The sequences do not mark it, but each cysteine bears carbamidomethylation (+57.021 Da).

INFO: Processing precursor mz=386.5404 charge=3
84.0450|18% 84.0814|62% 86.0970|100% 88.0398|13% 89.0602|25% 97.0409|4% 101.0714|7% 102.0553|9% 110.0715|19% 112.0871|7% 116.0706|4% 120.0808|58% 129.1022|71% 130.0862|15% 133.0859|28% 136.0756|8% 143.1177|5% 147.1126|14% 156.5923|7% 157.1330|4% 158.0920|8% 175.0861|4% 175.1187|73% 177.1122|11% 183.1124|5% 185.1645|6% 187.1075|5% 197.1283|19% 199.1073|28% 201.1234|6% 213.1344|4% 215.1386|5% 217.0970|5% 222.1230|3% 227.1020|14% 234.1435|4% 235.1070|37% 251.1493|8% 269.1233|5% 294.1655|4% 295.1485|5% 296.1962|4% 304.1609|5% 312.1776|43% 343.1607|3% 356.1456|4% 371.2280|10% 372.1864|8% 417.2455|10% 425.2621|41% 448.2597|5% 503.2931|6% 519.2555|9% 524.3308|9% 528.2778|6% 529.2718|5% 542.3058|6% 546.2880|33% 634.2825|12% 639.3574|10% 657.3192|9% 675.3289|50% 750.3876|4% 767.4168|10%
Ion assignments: [(175.1187, "y1 +R"), (312.1776, "y2 +H"), (156.5923, "y2^2+"), (425.2621, "y3 +L"), (213.1344, "y3^2+"), (524.3308, "y4 +V"), (639.3574, "y5 +D"), (767.4168, "y6 +Q"), (448.2597, "y7^2+ +K"), (519.2555, "b4"), (634.2825, "b5 +D"), (158.0920, "y1-17"), (294.1655, "y2-18"), (295.1485, "y2-17"), (750.3876, "y6-17"), (88.0398, "a1"), (235.1070, "a2"), (251.1493, "internal-LH"), (343.1607, "internal-QDV"), (372.1864, "internal-KQD"), (84.0450, "immonium Q-17"), (84.0814, "immonium K-17"), (86.0970, "immonium L/I"), (101.0714, "immonium Q"), (110.0715, "immonium H"), (112.0871, "immonium R-17"), (120.0808, "immonium F")]
ID: DFKQDVLHR 99%
Modified residues: none; Monoisotopic mass: 1156.5989 Da; Explained intensity: 56%; Cleavages seen: 7 of 8; Precursor neutral mass: 1156.599 Da

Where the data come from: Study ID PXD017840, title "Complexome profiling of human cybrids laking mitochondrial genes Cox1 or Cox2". Species: Homo sapiens. Conditions of this sample: run type: fraction series; strain: 143B osteosarcoma-derived cybrid; genotype: lacking mitochondrial MT-CO2 (Cox2); extract: blue-native gel slice, in-gel tryptic digest; fraction: 37. The protein sample was treated with trypsin for digestion. MS2 spectra: HCD, acquired on Q Exactive.